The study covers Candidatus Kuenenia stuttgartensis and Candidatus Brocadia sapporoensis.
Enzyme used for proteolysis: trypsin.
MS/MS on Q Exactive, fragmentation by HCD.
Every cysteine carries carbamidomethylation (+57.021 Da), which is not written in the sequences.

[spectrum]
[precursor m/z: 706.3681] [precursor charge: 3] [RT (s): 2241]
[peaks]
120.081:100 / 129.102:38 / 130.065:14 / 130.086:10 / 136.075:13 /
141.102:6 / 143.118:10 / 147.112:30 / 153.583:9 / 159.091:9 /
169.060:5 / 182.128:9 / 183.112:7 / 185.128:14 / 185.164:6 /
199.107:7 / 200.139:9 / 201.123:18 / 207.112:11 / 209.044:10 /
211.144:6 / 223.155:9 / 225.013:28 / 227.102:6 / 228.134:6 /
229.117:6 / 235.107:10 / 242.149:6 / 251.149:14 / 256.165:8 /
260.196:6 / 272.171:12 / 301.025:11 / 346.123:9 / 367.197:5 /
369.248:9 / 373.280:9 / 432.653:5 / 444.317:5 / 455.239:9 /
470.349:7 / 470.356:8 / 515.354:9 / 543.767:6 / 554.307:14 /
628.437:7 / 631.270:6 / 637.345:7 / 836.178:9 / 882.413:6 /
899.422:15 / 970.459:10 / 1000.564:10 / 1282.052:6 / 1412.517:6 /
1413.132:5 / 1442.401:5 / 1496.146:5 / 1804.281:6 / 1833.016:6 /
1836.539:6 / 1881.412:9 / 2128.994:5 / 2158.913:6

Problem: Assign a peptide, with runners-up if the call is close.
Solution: HIGFVTEDAFDQEIAALLK (confidence 99%)

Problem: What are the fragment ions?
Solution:
120.081  imm(F)
129.102  y1-H2O
130.086  y1-NH3
147.112  y1
223.155  a2
251.149  b2
256.165  internal-IAA
260.196  y2
346.123  internal-TED
369.248  internal-IAAL
373.280  y3
444.317  y4
455.239  b4
515.354  y5
554.307  b5
628.437  y6
637.345  b6-H2O
899.422  b8
970.459  b9
1000.564  y9

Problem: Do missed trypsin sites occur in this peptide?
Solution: No site was missed.

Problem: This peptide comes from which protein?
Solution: Thiol-disulfide oxidoreductase (resA, Q1PWK8, Kuenenia stuttgartiensis), residues 142 to 160.

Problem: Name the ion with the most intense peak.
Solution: You are looking at imm(F) at m/z 120.081, which corresponds to the immonium ion of phenylalanine.

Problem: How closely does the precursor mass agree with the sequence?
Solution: -0.8 ppm, based on a calculated m/z of 706.3686.